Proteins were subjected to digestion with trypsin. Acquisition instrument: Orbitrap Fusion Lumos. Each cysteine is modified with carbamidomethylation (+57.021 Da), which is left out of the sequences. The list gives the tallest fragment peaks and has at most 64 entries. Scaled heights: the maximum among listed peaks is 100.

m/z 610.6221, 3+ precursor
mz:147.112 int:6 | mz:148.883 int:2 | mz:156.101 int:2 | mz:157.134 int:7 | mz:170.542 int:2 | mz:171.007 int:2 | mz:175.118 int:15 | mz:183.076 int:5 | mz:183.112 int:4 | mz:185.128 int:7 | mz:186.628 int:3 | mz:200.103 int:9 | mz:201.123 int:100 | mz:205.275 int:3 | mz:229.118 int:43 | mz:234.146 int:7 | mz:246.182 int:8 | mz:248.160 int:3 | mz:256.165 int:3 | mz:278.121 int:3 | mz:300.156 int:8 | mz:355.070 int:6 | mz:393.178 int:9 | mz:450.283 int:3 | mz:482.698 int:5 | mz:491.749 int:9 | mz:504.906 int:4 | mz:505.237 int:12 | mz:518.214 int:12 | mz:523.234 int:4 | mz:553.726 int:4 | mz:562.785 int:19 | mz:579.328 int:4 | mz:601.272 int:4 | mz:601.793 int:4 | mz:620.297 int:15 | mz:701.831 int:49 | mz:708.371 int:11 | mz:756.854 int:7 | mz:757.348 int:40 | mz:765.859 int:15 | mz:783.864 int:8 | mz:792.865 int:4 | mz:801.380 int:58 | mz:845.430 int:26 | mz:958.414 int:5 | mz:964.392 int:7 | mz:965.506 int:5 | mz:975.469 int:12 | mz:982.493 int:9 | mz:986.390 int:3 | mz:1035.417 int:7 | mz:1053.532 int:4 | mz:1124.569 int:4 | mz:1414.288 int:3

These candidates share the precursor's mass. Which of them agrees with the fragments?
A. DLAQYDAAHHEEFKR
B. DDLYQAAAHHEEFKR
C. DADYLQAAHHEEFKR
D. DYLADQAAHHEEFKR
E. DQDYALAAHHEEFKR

It's A: DLAQYDAAHHEEFKR. A count of matched b and y ions gives 16 for A, 10 for B, 10 for C, 10 for D and 10 for E.

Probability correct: 0.99
Peaks accounted for:
ion	m/z
int LA-28	157.134
y1	175.118
int LA	185.128
int AQ	200.103
a2	201.123
b2	229.118
b3	300.156
y3	450.283
y7(2+)	491.749
y9(2+)	562.785
y4	579.328
y10(2+)	620.297
y11(2+)	701.831
y5	708.371
y12-18(2+)	756.854
y12-17(2+)	757.348
y12(2+)	765.859
y13-17(2+)	792.865
y13(2+)	801.380
y6	845.430
y7	982.493
y8	1053.532
y9	1124.569